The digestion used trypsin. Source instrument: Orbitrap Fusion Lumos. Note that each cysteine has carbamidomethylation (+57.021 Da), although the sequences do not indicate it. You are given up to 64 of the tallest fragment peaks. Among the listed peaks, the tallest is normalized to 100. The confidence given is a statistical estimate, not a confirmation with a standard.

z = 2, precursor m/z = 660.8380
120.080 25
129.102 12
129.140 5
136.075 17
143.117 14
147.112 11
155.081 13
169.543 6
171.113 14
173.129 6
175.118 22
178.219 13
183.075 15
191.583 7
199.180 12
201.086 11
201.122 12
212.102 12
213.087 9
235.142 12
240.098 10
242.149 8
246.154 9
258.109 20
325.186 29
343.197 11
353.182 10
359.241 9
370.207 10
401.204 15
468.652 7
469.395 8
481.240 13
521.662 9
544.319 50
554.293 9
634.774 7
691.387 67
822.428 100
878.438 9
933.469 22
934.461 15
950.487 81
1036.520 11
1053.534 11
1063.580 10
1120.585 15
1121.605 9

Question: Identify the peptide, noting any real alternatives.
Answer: EAGLQMFGQLAR
Match confidence: confident
Close rivals: none found

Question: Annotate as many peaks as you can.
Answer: 120.080 (immonium F) | 143.117 (internal GL-CO) | 171.113 (internal GL) | 175.118 (y1+) | 183.075 (b2-H2O+) | 201.086 (b2+) | 240.098 (b3-H2O+) | 242.149 (internal LQ) | 246.154 (y2+) | 258.109 (b3+) | 353.182 (b4-H2O+) | 359.241 (y3+) | 370.207 (internal AGLQ) | 481.240 (b5-H2O+) | 544.319 (y5+) | 691.387 (y6+) | 822.428 (y7+) | 933.469 (y8-NH3+) | 950.487 (y8+) | 1063.580 (y9+) | 1120.585 (y10+)

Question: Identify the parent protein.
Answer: Ubiquitin conjugation factor E4 A (UBE4A, Q14139), residues 833 to 844.

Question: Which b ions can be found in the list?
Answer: b2 and b3.

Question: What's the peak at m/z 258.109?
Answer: It is b3+ at m/z 258.109: the first 3 residues (EAG), charge 1+.